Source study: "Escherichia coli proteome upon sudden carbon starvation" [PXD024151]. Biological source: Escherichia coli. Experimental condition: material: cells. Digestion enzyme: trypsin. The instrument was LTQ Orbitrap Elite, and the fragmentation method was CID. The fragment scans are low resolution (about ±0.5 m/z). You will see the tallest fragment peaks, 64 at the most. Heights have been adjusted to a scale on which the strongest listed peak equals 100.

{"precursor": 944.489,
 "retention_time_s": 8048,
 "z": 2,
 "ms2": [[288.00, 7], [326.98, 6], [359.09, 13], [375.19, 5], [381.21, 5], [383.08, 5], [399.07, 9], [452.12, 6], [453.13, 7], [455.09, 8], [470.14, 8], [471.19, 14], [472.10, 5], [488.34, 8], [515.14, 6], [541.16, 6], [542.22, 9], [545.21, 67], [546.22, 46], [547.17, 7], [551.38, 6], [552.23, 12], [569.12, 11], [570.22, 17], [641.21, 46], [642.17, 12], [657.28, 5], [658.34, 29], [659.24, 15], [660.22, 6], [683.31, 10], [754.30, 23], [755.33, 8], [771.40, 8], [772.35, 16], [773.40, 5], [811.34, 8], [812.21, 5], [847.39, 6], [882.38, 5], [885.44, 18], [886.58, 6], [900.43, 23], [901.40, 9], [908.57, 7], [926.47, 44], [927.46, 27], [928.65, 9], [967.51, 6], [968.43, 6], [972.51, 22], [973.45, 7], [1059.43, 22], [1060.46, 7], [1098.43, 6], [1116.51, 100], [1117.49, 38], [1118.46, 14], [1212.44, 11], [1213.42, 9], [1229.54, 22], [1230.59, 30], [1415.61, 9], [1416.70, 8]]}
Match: EQSQWLGSSNLLGEALR (0.99)
Calculated monoisotopic mass: 1886.9486 Da; Share of listed intensity explained: 59%; Cleavages seen: 12 of 16; Species: Escherichia coli; Precursor neutral mass: 1886.963 Da
Fragment ions:
  288.00 y2
  359.09 y3
  488.34 y4
  545.21 y5
  658.34 y6
  771.40 y7
  885.44 y8
  972.51 y9
  1059.43 y10
  1116.51 y11
  1229.54 y12
  1415.61 y13
  659.24 b5
  772.35 b6
  1230.59 b11
  470.14 y4-H2O
  471.19 y4-NH3
  326.98 b3-H2O
  455.09 b4-H2O
  641.21 b5-H2O
  754.30 b6-H2O
  811.34 b7-H2O
  1212.44 b11-H2O
  472.10 y4-NH3 M+1
  660.22 b5 M+1
  773.40 b6 M+1
  886.58 y8 M+1
  973.45 y9 M+1
  1060.46 y10 M+1
  1213.42 b11-H2O M+1
  1416.70 y13 M+1